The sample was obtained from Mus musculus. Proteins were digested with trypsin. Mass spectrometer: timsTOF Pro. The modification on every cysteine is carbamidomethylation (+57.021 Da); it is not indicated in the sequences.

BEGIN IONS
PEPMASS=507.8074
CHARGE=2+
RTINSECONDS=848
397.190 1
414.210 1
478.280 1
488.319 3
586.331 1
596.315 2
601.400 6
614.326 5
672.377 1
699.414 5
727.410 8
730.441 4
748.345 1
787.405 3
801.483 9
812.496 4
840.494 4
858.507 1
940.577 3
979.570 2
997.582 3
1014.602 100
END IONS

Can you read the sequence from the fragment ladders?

The precursor is at m/z 507.8074, its charge is 2+, and its neutral mass is 1013.600 Da.

Beginning at water plus a proton (19.018), read the y ions from the C-terminus:
y ion 488.319: +469.301 = an open gap
y ion 601.400: +113.081 = L/I
y ion 730.441: +129.041 = E
y ion 801.483: +71.042 = A
Subtracting the last y ion from MH+: 213.12 = a gap (could be G + R, or N + V, in either order)

b series, reading in from the N-terminus, initial value a proton (1.007):
b ion 414.210: +413.203 = an open gap
b ion 614.326: +200.116 = a gap (could be L/I + S, or T + V, in either order)
b ion 727.410: +113.084 = L/I
b ion 840.494: +113.084 = L/I
Whole peptide (MH+, less water) minus the last b ion: 156.10 = R

Given the precursor mass, the b ion at 614.326 and the y ion at 488.319 break bonds that are 87.03 apart: S

Together the steps give {213.12}AELSLLR, with each open stretch written as its mass. Leu and Ile weigh the same, so both are written L.

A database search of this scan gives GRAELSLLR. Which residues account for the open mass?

213.12 = GR (calculated 213.123)
Whole peptide: calculated 1013.598 Da, measured 1013.600.

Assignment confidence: confident
Explained peaks: 414.210 is b(4); 488.319 is y(4); 586.331 is a(6); 596.315 is b(6)-18; 601.400 is y(5); 614.326 is b(6); 699.414 is a(7); 727.410 is b(7); 730.441 is y(6); 801.483 is y(7); 812.496 is a(8); 840.494 is b(8); 1014.602 is precursor